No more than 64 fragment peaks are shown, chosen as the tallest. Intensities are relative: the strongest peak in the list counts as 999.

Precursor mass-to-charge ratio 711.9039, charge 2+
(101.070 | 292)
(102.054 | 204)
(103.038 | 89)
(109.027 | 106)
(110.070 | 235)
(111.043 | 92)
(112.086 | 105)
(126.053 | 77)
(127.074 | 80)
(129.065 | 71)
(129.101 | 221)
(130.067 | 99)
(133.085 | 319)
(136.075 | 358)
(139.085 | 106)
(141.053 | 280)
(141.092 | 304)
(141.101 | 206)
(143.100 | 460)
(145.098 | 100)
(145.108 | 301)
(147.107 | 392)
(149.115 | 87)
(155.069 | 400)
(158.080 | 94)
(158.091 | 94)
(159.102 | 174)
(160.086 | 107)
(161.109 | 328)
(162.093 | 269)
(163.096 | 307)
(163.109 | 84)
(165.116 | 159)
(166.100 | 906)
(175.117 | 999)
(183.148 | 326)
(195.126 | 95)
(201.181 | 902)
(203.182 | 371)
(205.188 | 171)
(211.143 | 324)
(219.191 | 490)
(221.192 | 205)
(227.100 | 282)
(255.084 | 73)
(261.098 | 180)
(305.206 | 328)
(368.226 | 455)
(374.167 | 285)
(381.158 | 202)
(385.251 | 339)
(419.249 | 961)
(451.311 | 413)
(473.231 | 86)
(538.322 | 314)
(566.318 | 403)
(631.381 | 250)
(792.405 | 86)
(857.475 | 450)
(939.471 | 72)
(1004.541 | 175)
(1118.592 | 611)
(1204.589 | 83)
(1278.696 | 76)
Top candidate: (+304.21)-NFPEFVPLR [high]
Mods: an iTRAQ 8-plex tag on the N-terminus
Chemical formula: C61[13C]7H103N16[15N]O16
Precursor mass error: -2.9 ppm
Backbone bonds with an ion: 6 of 8
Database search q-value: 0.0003
Protein: V-type proton ATPase catalytic subunit A isoform 2 (Vha68-2, Q27331)
Location: 465-473
Taxon: Drosophila melanogaster
Observed mass: 1421.793 Da
Annotated peaks: immonium E = 102.05; immonium R-NH3 = 112.09; y1-NH3 = 158.09; y1 = 175.12; cleaved tag = 305.21; y3-NH3 = 368.23; internal-FPE = 374.17; y3 = 385.25; b1 = 419.25; internal-PEFV = 473.23; a2 = 538.32; b2 = 566.32; y5 = 631.38; b4 = 792.41; y7 = 857.48; b5 = 939.47; y8 = 1004.54

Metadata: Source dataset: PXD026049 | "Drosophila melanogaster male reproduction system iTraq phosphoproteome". The sample was obtained from Drosophila melanogaster. Experimental condition: material: male reproductive system (testis, accessory gland, ejaculatory duct, ejaculatory bulb); extract: TiO2 phosphopeptide enrichment; mixed conditions: Wolbachia wMel-infected and uninfected males, 3 replicates each. Cleavage enzyme: trypsin. The instrument was Q Exactive HF, and the fragmentation method was HCD.